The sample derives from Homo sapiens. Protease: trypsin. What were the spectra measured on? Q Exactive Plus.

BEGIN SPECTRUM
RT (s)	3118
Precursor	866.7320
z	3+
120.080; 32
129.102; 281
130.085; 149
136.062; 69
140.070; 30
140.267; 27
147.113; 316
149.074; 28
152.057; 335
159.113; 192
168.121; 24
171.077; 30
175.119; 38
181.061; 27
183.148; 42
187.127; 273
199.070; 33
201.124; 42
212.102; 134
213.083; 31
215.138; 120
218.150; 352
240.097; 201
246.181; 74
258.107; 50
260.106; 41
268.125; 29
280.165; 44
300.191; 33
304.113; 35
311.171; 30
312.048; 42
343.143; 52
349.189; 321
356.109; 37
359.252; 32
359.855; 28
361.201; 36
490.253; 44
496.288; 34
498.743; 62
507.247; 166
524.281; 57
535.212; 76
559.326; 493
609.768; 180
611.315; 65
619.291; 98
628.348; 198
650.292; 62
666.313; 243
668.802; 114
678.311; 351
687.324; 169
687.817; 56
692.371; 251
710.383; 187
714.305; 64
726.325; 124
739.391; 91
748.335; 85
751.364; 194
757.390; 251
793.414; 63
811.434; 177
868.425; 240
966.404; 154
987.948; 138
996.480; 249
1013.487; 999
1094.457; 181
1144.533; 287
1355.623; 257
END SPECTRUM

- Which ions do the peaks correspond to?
  1013.487 -> b10, 559.326 -> y5, 218.150 -> y2, 678.311 -> b13-H2O++, 349.189 -> y3, 147.113 -> y1, 1144.533 -> b11, 129.102 -> y1-H2O, 1355.623 -> b13-H2O, 692.371 -> b7-H2O, 757.390 -> y7-H3PO4, 240.097 -> int(EQ-H2O), 628.348 -> y6-H3PO4, 159.113 -> a2, 710.383 -> b7, 1094.457 -> y9-H2O, 811.434 -> b8, 687.324 -> b13++, 507.247 -> b10++, 966.404 -> y8-NH3, 130.085 -> y1-NH3, 726.325 -> y6, 215.138 -> int(TI), 611.315 -> b6, 793.414 -> b8-H2O, 524.281 -> b5, 258.107 -> int(EQ), 280.165 -> y5++, 201.124 -> y2-NH3, 260.106 -> int(MQ), 304.113 -> int(TSD), 496.288 -> a5, 300.191 -> b3

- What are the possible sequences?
  SVISHSVTSDMQTIEQES[+79.9663]PIMAK
Confidence: near certain, 99%

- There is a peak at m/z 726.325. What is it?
  Peak m/z 726.325 -> y6: the last 6 residues (SPIMAK), charge 1+.

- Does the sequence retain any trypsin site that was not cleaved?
  No missed sites.

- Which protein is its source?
  ADP-ribosylation factor GTPase-activating protein 3 (ARFGAP3, Q9NP61), residues 314 to 336.